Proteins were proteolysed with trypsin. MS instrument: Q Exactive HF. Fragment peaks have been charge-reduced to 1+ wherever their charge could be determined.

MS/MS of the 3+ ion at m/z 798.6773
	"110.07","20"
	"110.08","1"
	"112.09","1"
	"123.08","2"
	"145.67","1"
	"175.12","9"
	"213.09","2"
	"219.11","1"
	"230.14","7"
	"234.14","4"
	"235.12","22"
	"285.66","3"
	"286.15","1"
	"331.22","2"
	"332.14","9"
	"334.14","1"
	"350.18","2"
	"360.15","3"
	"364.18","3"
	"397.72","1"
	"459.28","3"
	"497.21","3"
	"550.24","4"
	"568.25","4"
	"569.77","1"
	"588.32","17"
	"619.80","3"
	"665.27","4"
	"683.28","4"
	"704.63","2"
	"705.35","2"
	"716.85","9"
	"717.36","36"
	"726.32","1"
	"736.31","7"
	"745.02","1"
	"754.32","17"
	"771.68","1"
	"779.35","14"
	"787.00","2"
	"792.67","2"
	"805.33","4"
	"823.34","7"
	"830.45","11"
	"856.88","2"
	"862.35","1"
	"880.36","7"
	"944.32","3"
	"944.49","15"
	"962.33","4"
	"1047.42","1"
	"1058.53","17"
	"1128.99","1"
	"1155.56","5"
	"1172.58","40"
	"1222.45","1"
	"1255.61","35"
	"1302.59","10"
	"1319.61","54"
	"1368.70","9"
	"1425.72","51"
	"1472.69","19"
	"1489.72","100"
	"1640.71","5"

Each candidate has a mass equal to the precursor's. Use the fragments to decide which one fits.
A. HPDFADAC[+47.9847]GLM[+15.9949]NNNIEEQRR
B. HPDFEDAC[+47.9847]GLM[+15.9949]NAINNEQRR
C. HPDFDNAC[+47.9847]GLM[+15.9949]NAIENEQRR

A, HPDFADAC[+47.9847]GLM[+15.9949]NNNIEEQRR. Tally of matched b and y ions: 22 for A, 8 for B and 9 for C.

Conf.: fairly confident
Annotation: 1489.72 y12 | 1319.61 y10 | 1425.72 y12-CH4SO | 1172.58 y9 | 717.36 y5 | 1255.61 y10-CH4SO | 235.12 b2 | 110.07 H immonium | 1472.69 y12-NH3 | 588.32 y4 | 754.32 b7 | 1058.53 y8 | 944.49 y7 | 830.45 y6 | 1302.59 y10-NH3 | 175.12 y1 | 332.14 b3-H2O | 1368.70 y11-CH4SO | 716.85 y11++ | 230.14 y3++ | 736.31 b7-H2O | 1155.56 y9-NH3 | 1640.71 y13 | 550.24 b5-H2O | 665.27 b6-H2O | 568.25 b5 | 683.28 b6 | 962.33 b9 | 285.66 y4-H2O++ | 497.21 b4 | 944.32 b9-H2O | 459.28 y3 | 360.15 int(PDF) | 792.67 precursor-H2O+++ | 350.18 y5-H2O++ | 213.09 int(PD) | 331.22 y2 | 726.32 a7 | 1128.99 y19++ | 286.15 y4-NH3++ | 112.09 R-NH3 immonium | 219.11 int(FA) | 1222.45 b11 | 334.14 int(DFA)